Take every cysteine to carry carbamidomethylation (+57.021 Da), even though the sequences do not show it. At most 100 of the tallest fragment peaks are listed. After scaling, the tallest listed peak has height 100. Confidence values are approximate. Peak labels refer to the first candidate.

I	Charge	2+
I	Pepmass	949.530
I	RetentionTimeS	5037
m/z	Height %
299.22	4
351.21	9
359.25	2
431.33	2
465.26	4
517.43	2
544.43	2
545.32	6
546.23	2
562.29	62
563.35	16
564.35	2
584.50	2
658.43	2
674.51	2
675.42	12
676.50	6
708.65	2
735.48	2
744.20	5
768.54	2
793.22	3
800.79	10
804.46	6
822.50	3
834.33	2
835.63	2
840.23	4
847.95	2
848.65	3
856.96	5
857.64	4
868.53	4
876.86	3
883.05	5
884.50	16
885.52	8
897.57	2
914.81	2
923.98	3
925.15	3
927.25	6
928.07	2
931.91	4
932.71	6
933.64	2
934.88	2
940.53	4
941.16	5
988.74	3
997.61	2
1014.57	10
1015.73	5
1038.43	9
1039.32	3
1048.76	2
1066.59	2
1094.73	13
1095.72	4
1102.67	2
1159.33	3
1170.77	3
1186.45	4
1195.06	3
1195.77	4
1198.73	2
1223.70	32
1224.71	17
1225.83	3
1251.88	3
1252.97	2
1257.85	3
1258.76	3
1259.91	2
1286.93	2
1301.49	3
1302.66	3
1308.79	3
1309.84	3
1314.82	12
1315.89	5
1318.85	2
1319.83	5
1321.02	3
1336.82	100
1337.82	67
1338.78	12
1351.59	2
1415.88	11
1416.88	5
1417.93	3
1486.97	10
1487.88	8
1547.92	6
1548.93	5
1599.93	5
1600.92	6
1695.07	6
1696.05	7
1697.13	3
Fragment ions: nothing assigned
Candidate: no confident match
Precursor neutral mass: 1897.045 Da

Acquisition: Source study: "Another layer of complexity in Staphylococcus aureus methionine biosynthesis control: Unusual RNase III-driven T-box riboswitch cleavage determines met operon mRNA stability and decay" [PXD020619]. The specimen is from Staphylococcus aureus subsp. aureus str. Newman. The sample: strain: Newman; material: cells; medium: chemically defined medium without methionine; treatment: methionine addition after methionine deprivation; dose: 10 mM methionine; time: 240 min after methionine addition; method: Orbitrap Elite, label-free. Cleaved with trypsin. Fragmented by CID. The fragment scans are low resolution (about ±0.5 m/z).